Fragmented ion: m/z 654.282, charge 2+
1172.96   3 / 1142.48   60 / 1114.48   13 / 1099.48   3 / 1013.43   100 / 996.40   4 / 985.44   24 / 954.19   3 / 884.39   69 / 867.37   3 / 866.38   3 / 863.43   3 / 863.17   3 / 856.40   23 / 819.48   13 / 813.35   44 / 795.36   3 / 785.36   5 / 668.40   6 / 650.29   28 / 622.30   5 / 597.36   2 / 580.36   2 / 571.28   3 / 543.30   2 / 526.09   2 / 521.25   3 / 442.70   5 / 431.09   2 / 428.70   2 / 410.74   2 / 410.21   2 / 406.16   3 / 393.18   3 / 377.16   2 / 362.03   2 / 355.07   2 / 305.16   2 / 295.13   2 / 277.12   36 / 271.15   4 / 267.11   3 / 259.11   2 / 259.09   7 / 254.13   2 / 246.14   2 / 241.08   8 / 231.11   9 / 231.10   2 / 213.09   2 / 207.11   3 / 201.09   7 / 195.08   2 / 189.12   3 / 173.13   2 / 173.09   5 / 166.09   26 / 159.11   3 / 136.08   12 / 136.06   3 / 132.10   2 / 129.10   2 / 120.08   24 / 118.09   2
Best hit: NRYSEYAEEF
Confidence: near certain, 99%
Mods: none | Chemical formula: C58H78N14O21 | Calculated monoisotopic mass: 1306.5466 Da | Explained intensity: 84% | Protein: Phosphatidylinositol-3,5-bisphosphate 3-phosphatase MTMR6 (MTMR6, Q9Y217) | Residues: 593-602 | Taxon: Homo sapiens | Neutral mass: 1306.549 Da
Fragment annotation:
166.09  y1
295.13  y2
271.15  b2
521.25  b4
650.29  b5
813.35  b6
884.39  b7
442.70  b7²⁺
1013.43  b8
1142.48  b9
277.12  y2-H2O
406.16  y3-H2O
254.13  b2-NH3
866.38  b7-H2O
867.37  b7-NH3
996.40  b8-NH3
622.30  a5
785.36  a6
856.40  a7
985.44  a8
1114.48  a9
173.09  internal-AE-CO
201.09  internal-AE
231.10  internal-EE-CO
241.08  internal-EE-H2O
259.09  internal-EE
120.08  immonium F
136.08  immonium Y

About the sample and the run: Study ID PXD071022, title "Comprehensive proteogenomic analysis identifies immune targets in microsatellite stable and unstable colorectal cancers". The sample material stems from Homo sapiens. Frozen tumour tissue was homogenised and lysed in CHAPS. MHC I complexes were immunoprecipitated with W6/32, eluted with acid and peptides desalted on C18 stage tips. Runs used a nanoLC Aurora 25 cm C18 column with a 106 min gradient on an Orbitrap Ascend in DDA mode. Sample details: material: primary tumor tissue (colon); clinical group: colorectal adenocarcinoma; extract: HLA class I peptides (W6/32 immunoprecipitation). Proteolytic digestion was not part of the sample preparation. Which instrument? Orbitrap Ascend.